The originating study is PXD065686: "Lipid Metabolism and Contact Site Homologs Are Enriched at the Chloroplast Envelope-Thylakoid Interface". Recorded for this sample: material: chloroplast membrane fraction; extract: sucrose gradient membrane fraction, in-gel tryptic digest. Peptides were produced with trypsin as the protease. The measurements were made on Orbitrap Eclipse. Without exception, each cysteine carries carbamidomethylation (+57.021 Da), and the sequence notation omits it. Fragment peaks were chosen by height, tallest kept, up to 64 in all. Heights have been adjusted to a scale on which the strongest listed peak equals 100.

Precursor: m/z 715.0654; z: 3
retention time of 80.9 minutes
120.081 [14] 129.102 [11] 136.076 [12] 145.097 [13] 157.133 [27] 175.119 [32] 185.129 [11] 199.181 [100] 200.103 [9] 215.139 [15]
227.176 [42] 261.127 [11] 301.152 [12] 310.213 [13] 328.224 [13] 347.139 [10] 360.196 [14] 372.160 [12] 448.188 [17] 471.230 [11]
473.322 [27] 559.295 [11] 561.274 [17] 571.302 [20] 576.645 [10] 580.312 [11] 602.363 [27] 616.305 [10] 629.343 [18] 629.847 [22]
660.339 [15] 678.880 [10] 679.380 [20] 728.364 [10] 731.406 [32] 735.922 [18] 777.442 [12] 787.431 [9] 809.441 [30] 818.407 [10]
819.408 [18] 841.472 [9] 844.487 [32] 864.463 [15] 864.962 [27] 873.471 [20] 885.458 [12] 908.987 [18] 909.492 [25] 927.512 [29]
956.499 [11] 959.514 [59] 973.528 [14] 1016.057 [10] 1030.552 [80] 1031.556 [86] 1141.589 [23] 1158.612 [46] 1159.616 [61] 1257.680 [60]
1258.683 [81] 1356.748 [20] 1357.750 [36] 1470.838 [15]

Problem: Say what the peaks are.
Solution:
* 175.119 = y1 +R
* 473.322 = y4 +GLK
* 602.363 = y5 +E
* 731.406 = y6 +E
* 844.487 = y7 +L
* 973.528 = y8 +E
* 1030.552 = y9 +G
* 1158.612 = y10 +Q
* 1257.680 = y11 +V
* 629.343 = y11++
* 1356.748 = y12 +V
* 678.880 = y12++
* 227.176 = b2 +IL
* 328.224 = b3 +T
* 787.431 = b7
* 956.499 = y8-NH3
* 1141.589 = y10-NH3
* 571.302 = y10-NH3++
* 310.213 = b3-H2O
* 199.181 = a2
* 200.103 = internal-AQ
* 215.139 = internal-LT
* 261.127 = internal-M(ox)L
* 301.152 = internal-TAQ
* 347.139 = internal-AQM(ox)
* 360.196 = internal-M(ox)LV
* 448.188 = internal-TAQM(ox)
* 629.847 = y11++ 13C
* 1031.556 = y9 13C
* 1159.616 = y10 13C
* 1258.683 = y11 13C

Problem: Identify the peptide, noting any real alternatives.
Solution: ILTAQM(ox)LVVQGELEEGLKR (prob. 0.99)

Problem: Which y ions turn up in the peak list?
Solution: y1, y4, y5, y6, y7, y8, y9, y10, y11 and y12.

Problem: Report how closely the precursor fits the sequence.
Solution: The computed m/z is 715.0646; the error is therefore +1.2 ppm.